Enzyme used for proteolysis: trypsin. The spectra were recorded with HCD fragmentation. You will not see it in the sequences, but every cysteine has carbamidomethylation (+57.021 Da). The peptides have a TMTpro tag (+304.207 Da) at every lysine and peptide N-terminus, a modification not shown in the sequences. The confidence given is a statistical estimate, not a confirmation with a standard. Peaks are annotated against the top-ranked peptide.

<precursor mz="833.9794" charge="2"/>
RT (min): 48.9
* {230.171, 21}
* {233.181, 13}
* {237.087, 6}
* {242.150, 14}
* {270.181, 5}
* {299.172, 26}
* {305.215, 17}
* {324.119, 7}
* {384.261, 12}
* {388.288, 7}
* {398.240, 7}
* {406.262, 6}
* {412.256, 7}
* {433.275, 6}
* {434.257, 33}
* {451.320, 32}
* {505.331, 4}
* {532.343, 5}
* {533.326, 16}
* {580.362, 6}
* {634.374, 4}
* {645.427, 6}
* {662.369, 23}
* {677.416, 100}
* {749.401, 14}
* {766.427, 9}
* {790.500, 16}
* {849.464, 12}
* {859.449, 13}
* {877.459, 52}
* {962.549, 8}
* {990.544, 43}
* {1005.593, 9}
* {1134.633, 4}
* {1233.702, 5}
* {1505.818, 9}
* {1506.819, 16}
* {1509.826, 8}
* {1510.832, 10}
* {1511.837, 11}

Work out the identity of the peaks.
242.150,internal-QL
305.215,intact tag
406.262,a1
434.257,b1
451.320,y1
505.331,a2
533.326,b2
580.362,y2
634.374,a3
662.369,b3
677.416,y3
749.401,b4
790.500,y4
849.464,a5
859.449,b5-H2O
877.459,b5
962.549,a6
990.544,b6
1005.593,y6
1134.633,y7
1233.702,y8

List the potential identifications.
EVESQLPEK
How sure: confident